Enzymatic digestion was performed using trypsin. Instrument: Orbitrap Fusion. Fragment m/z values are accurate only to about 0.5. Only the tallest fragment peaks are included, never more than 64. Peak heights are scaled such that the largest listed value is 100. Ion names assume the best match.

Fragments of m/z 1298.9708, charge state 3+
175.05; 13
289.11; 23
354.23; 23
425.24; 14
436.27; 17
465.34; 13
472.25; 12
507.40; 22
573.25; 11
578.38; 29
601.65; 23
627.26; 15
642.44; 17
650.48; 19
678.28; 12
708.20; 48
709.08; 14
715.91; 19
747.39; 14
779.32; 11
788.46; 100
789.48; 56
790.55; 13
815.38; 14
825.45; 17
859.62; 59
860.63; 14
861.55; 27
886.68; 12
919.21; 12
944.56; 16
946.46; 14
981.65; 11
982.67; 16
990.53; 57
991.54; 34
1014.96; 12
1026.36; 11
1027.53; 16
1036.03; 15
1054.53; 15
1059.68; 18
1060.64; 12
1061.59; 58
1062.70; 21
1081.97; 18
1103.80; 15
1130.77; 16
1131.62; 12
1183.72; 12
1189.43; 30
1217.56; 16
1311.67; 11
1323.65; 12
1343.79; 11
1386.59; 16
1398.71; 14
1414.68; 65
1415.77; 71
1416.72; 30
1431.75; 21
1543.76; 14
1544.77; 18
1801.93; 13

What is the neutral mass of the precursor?
That works out to 3893.891 Da: (m/z − 1.00728) × 3.

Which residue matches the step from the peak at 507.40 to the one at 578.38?
Observed 70.98, residue mass 71.04, matched to alanine (A).

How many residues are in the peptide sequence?
It has 38 residues.

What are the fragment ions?
175.05 y1 +R; 289.11 y3 +GG; 436.27 y4 +F; 507.40 y5 +A; 578.38 y6 +A; 788.46 y8 +PI; 859.62 y9 +A; 990.53 y10 +M; 1061.59 y11 +A; 1414.68 y14 +PQQ; 708.20 y14(2+); 1543.76 y15 +E; 472.25 b4; 573.25 b5 +T; 815.38 b7 +LE; 946.46 b8 +M; 1059.68 b9 +L; 1130.77 b10 +A; 1217.56 b11 +S; 982.67 b19-H2O(2+); 789.48 y8 13C; 860.63 y9 13C; 1060.64 b9 13C; 1062.70 y11 13C; 1131.62 b10 13C; 1415.77 y14 13C

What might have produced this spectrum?
VDKETLEMLASLGM(ox)SDTSGISAVEPQQAMAPIAAFGGR
Confidence in the match: 99%